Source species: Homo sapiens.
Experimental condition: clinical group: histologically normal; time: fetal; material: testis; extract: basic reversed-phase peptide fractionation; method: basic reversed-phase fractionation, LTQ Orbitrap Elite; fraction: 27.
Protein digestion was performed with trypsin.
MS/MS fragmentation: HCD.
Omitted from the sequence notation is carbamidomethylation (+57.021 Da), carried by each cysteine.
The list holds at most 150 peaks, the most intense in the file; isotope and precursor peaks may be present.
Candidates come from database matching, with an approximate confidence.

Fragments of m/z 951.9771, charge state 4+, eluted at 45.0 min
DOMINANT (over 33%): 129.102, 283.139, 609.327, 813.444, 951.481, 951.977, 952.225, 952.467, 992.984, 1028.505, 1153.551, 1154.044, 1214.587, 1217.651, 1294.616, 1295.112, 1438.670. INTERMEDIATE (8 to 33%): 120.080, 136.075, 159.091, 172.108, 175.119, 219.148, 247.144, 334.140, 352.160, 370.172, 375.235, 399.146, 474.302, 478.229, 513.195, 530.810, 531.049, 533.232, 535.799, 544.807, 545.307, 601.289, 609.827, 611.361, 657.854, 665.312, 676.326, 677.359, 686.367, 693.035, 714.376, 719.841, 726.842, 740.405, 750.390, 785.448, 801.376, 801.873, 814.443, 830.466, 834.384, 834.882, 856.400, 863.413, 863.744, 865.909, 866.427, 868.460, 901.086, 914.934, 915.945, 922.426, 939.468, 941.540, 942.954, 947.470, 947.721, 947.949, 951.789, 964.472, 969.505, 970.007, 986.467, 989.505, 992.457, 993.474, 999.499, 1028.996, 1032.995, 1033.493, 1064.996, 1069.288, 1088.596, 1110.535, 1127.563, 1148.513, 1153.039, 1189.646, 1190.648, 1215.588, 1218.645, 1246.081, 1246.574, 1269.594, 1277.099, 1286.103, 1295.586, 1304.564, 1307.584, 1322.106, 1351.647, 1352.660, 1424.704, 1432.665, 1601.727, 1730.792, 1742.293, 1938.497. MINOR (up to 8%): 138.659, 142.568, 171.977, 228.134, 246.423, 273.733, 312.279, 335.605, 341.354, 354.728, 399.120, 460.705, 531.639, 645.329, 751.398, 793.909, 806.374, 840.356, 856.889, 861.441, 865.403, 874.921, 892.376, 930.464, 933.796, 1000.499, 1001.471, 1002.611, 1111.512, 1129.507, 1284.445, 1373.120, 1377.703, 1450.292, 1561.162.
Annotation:
y1+	175.119
y3+	375.235
y4+	474.302
y5+	611.361
y6+	740.405
y7+	868.460
y8+	999.499
y9+	1127.563
y10+	1214.587
y11+	1351.647
y11++	676.326
y12+	1438.670
y12++	719.841
y13+	1601.727
y13++	801.376
y14++	865.403
y15++	914.934
y16++	964.472
y17++	992.984
y18++	1028.505
y20++	1153.551
y22++	1246.081
y23++	1294.616
y23+++	863.413
y25++	1432.665
b5+	601.289
b6+	714.376
b7+	813.444
b8+	941.540
b9+	1088.596
b9++	544.807
b10+	1217.651
b10++	609.327
b11++	657.854
b12++	686.367
b13++	750.390
b14++	793.909
b17++	939.468
y9-NH3+	1110.535
y14-H2O++	856.400
y14-NH3++	856.889
y23-NH3++	1286.103
b9-H2O++	535.799
b12-H2O++	677.359
b15-H2O++	866.427
b17-H2O++	930.464
a7+	785.448
a10+	1189.646
prec-H2O++++	947.470
prec-NH3++++	947.721
prec++++	951.977
internal-VQ	228.134
internal-PGQ	283.139
internal-PGQS	370.172
internal-VQYS	478.229
internal-PGQSY	533.232
immonium F	120.080
immonium Y	136.075
b9++ 13C	545.307
b10++ 13C	609.827
y13++ 13C	801.873
b7+ 13C	814.443
y23+++ 13C	863.744
y14++ 13C	865.909
prec++++ 13C	952.225
y8+ 13C	1000.499
y20++ 13C	1154.044
a10+ 13C	1190.648
y10+ 13C	1215.588
b10+ 13C	1218.645
y22++ 13C	1246.574
y23++ 13C	1295.112
y11+ 13C	1352.660
First choice: LSRDELVKFEPGQSYAGVVQYSHSQMQEHVSLR
Estimated probability: 99%
Modified residues: none | Elemental formula: C166H258N48O53S | Explained intensity: 66% | Species: Homo sapiens | Neutral mass: 3803.879 Da | Residues whose order the peaks leave open: L1-E5, S31-L32